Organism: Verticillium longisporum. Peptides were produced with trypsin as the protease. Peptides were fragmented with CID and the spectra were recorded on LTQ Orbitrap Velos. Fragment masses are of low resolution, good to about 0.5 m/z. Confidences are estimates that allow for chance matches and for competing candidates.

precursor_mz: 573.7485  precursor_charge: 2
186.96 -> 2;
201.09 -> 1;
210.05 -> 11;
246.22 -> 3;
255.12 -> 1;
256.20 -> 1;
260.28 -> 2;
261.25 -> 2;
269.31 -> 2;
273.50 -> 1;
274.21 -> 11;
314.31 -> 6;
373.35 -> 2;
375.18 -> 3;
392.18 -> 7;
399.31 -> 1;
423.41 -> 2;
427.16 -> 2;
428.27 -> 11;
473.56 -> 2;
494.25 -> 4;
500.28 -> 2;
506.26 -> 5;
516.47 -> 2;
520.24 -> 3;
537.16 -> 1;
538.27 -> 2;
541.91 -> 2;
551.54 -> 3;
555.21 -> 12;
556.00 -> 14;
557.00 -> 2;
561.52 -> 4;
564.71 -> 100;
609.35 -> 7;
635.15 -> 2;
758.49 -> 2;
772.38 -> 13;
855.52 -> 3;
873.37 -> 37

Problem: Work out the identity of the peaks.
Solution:
  246.22 a2+
  274.21 b2+
  375.18 b3+
  428.27 y7-H2O++
  494.25 y4+
  520.24 b4-H2O+
  538.27 b4+
  564.71 prec-H2O++
  609.35 y5+
  772.38 y6+
  855.52 y7-H2O+
  873.37 y7+

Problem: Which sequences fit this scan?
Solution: SWTYDAM(+15.99)TR (0.99)

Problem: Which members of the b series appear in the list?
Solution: b2, b3 and b4.

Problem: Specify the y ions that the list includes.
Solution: y4, y5, y6 and y7.

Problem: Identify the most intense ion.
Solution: That peak, m/z 564.71, is prec-H2O++: the whole peptide after loss of water.